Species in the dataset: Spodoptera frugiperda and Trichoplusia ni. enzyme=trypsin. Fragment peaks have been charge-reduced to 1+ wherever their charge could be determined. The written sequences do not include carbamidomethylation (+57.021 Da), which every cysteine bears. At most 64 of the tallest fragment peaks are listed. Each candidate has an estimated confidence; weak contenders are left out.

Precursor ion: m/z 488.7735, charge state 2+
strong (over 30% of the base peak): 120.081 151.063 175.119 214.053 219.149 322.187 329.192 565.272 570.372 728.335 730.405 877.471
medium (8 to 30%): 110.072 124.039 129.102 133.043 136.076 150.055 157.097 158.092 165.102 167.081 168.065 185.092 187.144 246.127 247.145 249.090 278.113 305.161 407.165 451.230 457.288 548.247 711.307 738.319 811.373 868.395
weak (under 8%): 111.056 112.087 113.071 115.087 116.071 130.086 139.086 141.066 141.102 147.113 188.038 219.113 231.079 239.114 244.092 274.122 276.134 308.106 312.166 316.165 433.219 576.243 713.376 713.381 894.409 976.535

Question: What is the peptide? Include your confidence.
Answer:
- VFCLKPGR (prob. 99%)

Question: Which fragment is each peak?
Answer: 112.087 is immonium R-NH3; 120.081 is immonium F; 133.043 is immonium C(cam); 158.092 is y1-NH3; 175.119 is y1; 219.149 is a2; 247.145 is b2; 312.166 is y3-NH3; 316.165 is b5-NH3^2+; 329.192 is y3; 457.288 is y4; 570.372 is y5; 713.376 is y6-NH3; 730.405 is y6; 877.471 is y7; 976.535 is prec

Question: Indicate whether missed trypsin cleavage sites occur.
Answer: None were missed.

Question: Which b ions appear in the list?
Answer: b2.

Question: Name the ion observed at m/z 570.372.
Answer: m/z: 570.372 | Ion: y5 | Description: the last 5 residues (LKPGR), charge 1+

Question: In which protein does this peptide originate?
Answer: Large ribosomal subunit protein uL13 (RpL13A, Q962U0, Spodoptera frugiperda), residues 128 to 135; it is shared, with other genes numbering 1.